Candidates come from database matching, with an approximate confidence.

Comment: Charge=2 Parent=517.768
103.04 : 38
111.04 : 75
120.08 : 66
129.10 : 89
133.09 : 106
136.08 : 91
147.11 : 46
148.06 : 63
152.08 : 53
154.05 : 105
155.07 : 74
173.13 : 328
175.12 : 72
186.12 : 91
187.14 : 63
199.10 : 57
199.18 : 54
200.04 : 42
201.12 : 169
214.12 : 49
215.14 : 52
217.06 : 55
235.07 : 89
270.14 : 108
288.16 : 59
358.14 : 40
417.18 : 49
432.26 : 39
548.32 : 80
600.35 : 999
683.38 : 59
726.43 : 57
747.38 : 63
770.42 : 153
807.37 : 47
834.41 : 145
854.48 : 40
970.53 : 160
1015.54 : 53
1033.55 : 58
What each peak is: 175.12 [y1+] | 432.26 [y4+] | 600.35 [y6+] | 747.38 [y7+] | 834.41 [y8+] | 201.12 [b2+] | 288.16 [b3+] | 683.38 [y7-CH4SO+] | 770.42 [y8-CH4SO+] | 270.14 [b3-H2O+] | 417.18 [b4-H2O+] | 173.13 [a2+] | 217.06 [internal SM[+15.9949]-H2O] | 235.07 [internal SM[+15.9949]]
Interpretation: SLSM[+15.9949]PASLGR, 0.99
Modifications: oxidation on M4
Elemental formula: C42H75N13O15S
Theoretical neutral mass: 1033.5226 Da
Cleavages seen: 5 of 9
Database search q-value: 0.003
Measured neutral mass: 1033.521 Da
Termini: one end was not made by the enzyme
Order not fixed by the main ion series: S1-L2, P5-A6, S7-G9

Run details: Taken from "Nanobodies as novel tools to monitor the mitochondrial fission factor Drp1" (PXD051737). Taxon: Homo sapiens. Experimental condition: strain: U2OS; material: cell lysate pull-down (bound fraction); extract: nanotrap immunoprecipitation. Protein digestion was performed with trypsin. The peptides were measured on Q Exactive HF. Fragment peaks have been charge-reduced to 1+ wherever their charge could be determined.